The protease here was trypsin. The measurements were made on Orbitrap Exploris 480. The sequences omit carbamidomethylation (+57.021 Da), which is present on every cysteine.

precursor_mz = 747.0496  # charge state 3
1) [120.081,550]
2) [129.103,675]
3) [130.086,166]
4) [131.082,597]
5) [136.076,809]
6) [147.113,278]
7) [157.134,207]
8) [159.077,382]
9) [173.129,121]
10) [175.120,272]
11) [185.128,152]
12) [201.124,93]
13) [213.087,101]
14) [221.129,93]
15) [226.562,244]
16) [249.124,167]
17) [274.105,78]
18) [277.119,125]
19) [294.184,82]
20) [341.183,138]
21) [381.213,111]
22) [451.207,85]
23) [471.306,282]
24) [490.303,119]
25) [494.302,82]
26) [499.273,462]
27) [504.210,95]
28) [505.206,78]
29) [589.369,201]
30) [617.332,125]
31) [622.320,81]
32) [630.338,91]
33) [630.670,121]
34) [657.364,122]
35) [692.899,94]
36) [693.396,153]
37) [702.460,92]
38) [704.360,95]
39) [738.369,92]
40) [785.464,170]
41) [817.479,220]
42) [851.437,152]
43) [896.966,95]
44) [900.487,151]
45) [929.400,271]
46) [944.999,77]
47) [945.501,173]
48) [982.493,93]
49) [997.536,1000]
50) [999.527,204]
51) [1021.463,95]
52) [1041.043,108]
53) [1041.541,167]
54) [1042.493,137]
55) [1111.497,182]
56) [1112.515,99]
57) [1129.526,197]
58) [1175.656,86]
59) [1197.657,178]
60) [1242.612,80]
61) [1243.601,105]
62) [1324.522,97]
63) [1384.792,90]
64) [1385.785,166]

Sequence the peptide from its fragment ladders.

From precursor m/z 747.0496 and charge 3+, the neutral mass comes to 2238.127 Da.

Stepping through the y ions from the C-terminus, beginning from water plus a proton (19.018):
y1 147.113: +128.095 = K
y2 294.184: +147.071 = F
y3 381.213: +87.029 = S
y4 494.302: +113.089 = L/I
y5 657.364: +163.062 = Y
y6 785.464: +128.100 = K
y7 900.487: +115.023 = D
y8 997.536: +97.049 = P
y10 1197.657: +200.121 = possibly L/I + S, or T + V (order not shown)
Interval from the last y ion to the full peptide (MH+): 1041.48 = a gap (residues unknown)

b ladder (N-terminus first), start = proton (1.007):
b2 159.077: +158.070 = possibly A + S, or G + T (order not shown)
b3 274.105: +115.028 = D
b? 929.400: +655.295 = a gap (residues unknown)
b? 1042.493: +113.093 = L/I
b? 1129.526: +87.033 = S
b? 1242.612: +113.086 = L/I

Putting the steps together: {158.070}D{655.295}LSLPDKYLSFK. This is not a full sequence. L stands for leucine or isoleucine, which have the same mass.

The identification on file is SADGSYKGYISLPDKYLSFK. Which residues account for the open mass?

The gap of 158.070 is SA, calculated 158.069.
The gap of 655.295 is GSYKGY, calculated 655.297.
The whole peptide comes to 2238.121 Da, against 2238.127 measured.

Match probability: 99%
Peaks accounted for: y1 at 147.11, y2 at 294.18, y3 at 381.21, y4 at 494.30, y5 at 657.36, y6 at 785.46, y7 at 900.49, y8 at 997.54, y8²⁺ at 499.27, y10 at 1197.66, y18²⁺ at 1041.04, b2 at 159.08, b3 at 274.11, b9 at 929.40, b10 at 1042.49, b11 at 1129.53, b12 at 1242.61, y1-H2O at 129.10, y1-NH3 at 130.09, b11-H2O at 1111.50, b11-NH3 at 1112.52, a2 at 131.08, int(IS-CO) at 173.13, int(IS) at 201.12, int(PD) at 213.09, int(PDK) at 341.18, int(PDKYL) at 617.33, int(PDKYLS) at 704.36, imm. F at 120.08, imm. Y at 136.08, y18²⁺ 13C at 1041.54